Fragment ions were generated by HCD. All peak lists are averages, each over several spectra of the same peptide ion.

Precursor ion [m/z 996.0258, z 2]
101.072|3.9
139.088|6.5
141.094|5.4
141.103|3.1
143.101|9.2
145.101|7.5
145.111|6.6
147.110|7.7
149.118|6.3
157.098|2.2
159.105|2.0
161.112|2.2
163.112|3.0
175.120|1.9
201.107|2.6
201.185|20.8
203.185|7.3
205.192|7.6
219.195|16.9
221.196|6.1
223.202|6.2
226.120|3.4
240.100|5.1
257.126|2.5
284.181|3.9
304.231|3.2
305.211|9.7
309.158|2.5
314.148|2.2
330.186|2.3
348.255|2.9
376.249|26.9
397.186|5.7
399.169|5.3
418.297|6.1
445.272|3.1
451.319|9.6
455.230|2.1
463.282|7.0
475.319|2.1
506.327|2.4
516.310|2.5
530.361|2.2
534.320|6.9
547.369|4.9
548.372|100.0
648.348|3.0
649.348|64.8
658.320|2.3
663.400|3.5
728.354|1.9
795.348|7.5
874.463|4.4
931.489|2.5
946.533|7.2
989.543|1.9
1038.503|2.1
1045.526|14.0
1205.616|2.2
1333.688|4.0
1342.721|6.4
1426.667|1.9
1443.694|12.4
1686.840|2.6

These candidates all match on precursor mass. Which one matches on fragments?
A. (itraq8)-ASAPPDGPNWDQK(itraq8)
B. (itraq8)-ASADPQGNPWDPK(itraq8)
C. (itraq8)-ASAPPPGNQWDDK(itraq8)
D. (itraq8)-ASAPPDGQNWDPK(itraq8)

B. For the b and y ions, the match counts are 4 for A, 13 for B, 4 for C and 7 for D.

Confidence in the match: very high
Ion assignments: y1 451.319, y2 548.372, y3 663.400, y5 946.533, y9 1342.721, b1 376.249, b2 463.282, b3 534.320, b4 649.348, b6 874.463, b7 931.489, b8 1045.526, b11 1443.694, y2-H2O 530.361, b2-H2O 445.272, b3-H2O 516.310, b11-NH3 1426.667, a1 348.255, a3 506.327, internal PQ 226.120, internal PQGN 397.186, internal PWD 399.169, imm Q 101.072, cleaved tag 305.211